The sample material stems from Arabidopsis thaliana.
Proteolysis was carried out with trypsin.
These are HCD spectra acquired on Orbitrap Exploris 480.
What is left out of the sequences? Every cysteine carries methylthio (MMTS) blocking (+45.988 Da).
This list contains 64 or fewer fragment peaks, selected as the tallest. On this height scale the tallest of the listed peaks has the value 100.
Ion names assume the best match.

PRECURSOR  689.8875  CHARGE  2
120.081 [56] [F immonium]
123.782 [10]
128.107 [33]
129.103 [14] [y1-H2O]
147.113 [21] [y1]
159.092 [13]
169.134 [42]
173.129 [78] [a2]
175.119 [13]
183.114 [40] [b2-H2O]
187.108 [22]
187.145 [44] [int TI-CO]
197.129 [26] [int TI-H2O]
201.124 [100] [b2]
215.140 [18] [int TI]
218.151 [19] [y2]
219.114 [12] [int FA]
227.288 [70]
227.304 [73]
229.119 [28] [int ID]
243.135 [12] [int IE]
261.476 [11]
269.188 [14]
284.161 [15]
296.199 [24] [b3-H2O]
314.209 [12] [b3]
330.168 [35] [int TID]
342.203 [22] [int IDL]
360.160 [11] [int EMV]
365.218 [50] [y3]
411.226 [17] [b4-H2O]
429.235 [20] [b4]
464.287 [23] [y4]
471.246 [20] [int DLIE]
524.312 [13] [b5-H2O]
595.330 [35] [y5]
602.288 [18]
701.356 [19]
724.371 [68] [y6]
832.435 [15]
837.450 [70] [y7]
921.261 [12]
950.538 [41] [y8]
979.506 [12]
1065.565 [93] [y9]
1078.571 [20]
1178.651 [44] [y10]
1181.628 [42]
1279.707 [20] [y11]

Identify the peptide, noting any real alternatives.
VTIDLIEMVFAK 0.99

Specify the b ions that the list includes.
b2, b3 and b4.